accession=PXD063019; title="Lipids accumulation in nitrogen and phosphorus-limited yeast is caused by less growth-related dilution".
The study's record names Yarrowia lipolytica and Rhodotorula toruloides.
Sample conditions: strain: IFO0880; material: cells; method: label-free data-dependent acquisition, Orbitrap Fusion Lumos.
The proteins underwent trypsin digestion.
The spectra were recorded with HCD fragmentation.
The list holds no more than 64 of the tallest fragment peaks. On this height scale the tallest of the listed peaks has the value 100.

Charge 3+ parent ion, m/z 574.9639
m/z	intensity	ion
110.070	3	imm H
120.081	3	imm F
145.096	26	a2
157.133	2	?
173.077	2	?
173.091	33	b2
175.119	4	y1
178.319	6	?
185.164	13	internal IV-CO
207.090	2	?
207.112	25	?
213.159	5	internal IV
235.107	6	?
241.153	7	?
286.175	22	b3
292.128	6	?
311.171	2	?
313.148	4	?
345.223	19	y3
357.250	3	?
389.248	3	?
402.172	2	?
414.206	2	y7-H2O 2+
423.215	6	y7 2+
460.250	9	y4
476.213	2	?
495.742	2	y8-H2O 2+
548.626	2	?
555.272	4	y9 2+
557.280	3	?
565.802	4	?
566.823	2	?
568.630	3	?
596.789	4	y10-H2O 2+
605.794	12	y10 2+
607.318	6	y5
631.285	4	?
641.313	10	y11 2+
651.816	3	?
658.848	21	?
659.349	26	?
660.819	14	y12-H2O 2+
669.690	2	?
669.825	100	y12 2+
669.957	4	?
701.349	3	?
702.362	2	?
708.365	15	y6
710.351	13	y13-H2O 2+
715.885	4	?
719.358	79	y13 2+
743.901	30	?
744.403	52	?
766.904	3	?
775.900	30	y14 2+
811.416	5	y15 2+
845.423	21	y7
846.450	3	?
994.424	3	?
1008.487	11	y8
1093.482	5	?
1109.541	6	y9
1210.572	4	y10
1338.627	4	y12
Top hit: TAIVGATTYHTFN[+0.9840]GLR - very strong, 99%
Modified residues: deamidation on N13; Elemental formula: C77H119N21O24; Cleavages seen: 14 of 15; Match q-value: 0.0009; Organism: Rhodotorula toruloides; Measured neutral mass: 1721.870 Da; Order not shown by the fragments: G14-L15